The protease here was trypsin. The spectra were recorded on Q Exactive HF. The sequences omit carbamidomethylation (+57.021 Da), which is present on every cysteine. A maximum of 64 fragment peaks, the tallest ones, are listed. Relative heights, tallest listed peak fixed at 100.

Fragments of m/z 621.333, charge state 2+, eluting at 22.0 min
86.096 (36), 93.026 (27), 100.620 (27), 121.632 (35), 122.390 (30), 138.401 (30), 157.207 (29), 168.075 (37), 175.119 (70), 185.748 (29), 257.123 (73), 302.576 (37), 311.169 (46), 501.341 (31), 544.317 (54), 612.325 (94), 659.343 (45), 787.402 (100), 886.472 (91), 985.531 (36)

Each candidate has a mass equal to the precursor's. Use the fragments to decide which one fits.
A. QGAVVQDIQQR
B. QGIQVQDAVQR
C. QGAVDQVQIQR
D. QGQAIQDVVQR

A, sequence QGAVVQDIQQR. Matches (b and y ions) = 7 for A, 1 for B, 5 for C and 1 for D.

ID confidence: 99%
Identified fragments: y6 = 787.402, precursor-18(2+) = 612.325, y7 = 886.472, b3 = 257.123, y1 = 175.119, y4 = 544.317, y5 = 659.343, b2-18 = 168.075, y8 = 985.531, imm. L/I = 86.096